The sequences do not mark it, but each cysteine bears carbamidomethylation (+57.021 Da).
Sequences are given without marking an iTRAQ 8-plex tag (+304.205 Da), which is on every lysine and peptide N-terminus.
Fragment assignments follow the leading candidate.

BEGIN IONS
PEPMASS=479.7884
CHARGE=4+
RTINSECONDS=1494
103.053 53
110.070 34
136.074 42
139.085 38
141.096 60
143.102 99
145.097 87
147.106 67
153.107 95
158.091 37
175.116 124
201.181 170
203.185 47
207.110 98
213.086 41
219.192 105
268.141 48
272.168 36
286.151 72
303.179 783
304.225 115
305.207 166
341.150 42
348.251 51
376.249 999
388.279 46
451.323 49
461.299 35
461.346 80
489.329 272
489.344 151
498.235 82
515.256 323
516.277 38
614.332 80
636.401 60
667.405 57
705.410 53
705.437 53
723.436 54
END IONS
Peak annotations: b1+ (376.249); y2+ (303.179); y4+ (515.256); b2+ (489.329); y1+ (175.116); y4-NH3+ (498.235); y5+ (614.332); a2+ (461.346); y2-NH3+ (286.151); b3+ (636.401); internal SFK (667.405); b4+ (723.436); b4-H2O+ (705.437); a1+ (348.251); internal PD (213.086); y1-NH3+ (158.091)
Likeliest peptide: AIFSFKVPDQR, probability 99%
PTMs: only the fixed ones
Calculated mass: 1915.1141 Da
Matched intensity: 64%
Bond coverage: 8 of 10
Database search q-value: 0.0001
Residues the ladder does not order: F5-K6, P8-D9

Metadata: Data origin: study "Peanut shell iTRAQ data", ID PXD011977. Biological source: Arachis hypogaea. Sample details: run type: fraction series; material: shell; extract: high-pH reversed-phase peptide fraction; itraq channels: mixed treatment conditions. The proteins had been digested by trypsin. The instrument was TripleTOF 5600.